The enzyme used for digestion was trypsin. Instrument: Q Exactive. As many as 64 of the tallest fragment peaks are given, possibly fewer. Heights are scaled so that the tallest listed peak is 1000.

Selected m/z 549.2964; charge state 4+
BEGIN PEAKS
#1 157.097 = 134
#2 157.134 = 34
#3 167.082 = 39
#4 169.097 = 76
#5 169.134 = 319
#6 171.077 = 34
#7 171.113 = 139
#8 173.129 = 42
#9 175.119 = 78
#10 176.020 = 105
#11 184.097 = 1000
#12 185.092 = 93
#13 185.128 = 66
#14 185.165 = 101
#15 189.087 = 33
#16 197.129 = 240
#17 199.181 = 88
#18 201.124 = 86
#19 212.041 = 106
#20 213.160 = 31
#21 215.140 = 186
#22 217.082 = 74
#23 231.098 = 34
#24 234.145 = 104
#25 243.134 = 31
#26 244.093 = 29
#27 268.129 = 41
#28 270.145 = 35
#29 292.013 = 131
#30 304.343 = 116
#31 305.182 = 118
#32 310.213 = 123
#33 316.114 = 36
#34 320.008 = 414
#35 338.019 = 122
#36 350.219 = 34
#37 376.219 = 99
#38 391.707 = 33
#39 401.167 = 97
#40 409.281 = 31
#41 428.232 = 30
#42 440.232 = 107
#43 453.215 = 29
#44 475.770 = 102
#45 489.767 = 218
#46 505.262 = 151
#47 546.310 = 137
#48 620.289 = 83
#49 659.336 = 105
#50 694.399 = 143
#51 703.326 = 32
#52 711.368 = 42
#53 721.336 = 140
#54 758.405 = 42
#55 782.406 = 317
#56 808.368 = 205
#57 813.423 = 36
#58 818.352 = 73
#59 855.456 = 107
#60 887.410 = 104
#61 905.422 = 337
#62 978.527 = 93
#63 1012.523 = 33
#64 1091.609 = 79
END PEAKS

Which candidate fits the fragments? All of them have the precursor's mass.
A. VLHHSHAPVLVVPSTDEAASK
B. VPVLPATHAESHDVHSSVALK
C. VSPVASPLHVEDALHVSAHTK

A fits best.

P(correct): 0.99
Annotated peaks: a2+ = 185.165, b2+ = 213.160, y2+ = 234.145, y3+ = 305.182, PVL internal = 310.213, DEA internal = 316.114, b3+ = 350.219, y4+ = 376.219, b7++ = 391.707, PSTD internal = 401.167, PVLV internal = 409.281, b8++ = 440.232, y9++ = 453.215, b9++ = 489.767, y5+ = 505.262, b10++ = 546.310, y6+ = 620.289, y7-H2O+ = 703.326, b6+ = 711.368, y7+ = 721.336, b7+ = 782.406, y8+ = 808.368, y9-H2O+ = 887.410, y9+ = 905.422, b9+ = 978.527, b10+ = 1091.609